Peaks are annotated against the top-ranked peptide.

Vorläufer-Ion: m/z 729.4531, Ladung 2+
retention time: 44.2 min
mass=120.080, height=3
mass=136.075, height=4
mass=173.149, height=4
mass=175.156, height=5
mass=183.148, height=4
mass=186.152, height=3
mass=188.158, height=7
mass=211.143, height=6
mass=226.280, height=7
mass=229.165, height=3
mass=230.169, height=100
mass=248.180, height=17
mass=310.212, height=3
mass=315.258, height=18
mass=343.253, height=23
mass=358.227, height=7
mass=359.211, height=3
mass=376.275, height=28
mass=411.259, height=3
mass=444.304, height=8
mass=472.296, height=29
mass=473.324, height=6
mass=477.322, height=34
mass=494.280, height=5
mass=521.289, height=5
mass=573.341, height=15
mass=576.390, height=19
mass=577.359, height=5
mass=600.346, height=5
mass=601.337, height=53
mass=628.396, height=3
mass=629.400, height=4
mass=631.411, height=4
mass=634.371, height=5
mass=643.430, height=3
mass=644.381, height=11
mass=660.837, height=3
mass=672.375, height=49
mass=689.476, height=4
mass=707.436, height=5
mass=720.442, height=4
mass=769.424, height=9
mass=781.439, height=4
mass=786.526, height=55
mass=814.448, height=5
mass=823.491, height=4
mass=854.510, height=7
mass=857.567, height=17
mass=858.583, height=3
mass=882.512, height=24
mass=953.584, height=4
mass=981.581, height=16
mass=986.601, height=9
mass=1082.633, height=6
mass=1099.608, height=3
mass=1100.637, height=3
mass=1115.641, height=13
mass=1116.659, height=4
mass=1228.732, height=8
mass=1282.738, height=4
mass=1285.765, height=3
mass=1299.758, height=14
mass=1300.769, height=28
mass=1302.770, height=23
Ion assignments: 376.275 y1 +K(tmt) | 477.322 y2 +T | 576.390 y3 +V | 689.476 y4 +L | 786.526 y5 +P | 857.567 y6 +A | 986.601 y7 +E | 1115.641 y8 +E | 343.253 b1 +(tmt)-L | 472.296 b2 +E | 601.337 b3 +E | 672.375 b4 +A | 769.424 b5 +P | 882.512 b6 +L | 981.581 b7 +V | 1082.633 b8 +T | 315.258 a1 | 444.304 a2 | 573.341 a3 | 644.381 a4 | 854.510 a6 | 953.584 a7 | 720.442 prec-H2O²⁺ | 183.148 int PL-CO | 211.143 int PL | 310.212 int PLV | 411.259 int PLVT | 230.169 cleaved tag
Best match: (tmt)-LEEAPLVTK(tmt) (prob. 99%)
Modifications: a TMT 6/10/11-plex tag on the N-terminus and a TMT 6/10/11-plex tag on K9
Monoisotopic mass: 1456.8907 Da
Precursor mass error: +0.7 ppm
Matched intensity: 72%
Cleavages seen: 8 of 8
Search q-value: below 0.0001
Protein match: Tether containing UBX domain for GLUT4 (ASPSCR1, Q9BZE9)
Location: 366-374
Species: Homo sapiens
Measured neutral mass: 1456.892 Da

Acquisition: Species sampled: Homo sapiens. The sample: strain: SaOS-2; material: osteosarcoma cells; tmt mix: MST4 overexpression and empty vector control, three replicates each. Enzyme used for proteolysis: trypsin. Fragment spectra were generated by HCD and measured on Orbitrap Fusion.